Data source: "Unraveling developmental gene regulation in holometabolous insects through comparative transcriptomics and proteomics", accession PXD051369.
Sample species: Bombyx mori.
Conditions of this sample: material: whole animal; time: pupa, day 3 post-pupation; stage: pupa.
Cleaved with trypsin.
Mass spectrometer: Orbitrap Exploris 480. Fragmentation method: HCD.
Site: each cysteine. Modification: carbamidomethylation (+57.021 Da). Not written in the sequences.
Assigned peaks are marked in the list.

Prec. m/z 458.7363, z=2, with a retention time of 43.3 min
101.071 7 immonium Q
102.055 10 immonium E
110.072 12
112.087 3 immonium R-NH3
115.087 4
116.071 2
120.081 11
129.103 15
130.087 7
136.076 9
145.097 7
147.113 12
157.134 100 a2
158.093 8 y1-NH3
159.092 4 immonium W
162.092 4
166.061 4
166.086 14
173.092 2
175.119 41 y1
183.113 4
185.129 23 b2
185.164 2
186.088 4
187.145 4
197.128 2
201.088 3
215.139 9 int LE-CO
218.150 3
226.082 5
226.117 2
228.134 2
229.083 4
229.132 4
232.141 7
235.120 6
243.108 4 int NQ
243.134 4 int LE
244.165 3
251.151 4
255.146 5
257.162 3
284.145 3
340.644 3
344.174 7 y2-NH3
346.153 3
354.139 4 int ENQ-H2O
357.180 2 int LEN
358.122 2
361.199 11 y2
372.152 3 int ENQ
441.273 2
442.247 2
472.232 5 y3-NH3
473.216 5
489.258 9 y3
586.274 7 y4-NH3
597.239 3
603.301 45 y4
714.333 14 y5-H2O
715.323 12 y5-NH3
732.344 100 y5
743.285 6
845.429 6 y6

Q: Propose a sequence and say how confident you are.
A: {"ALENQWR": 0.99}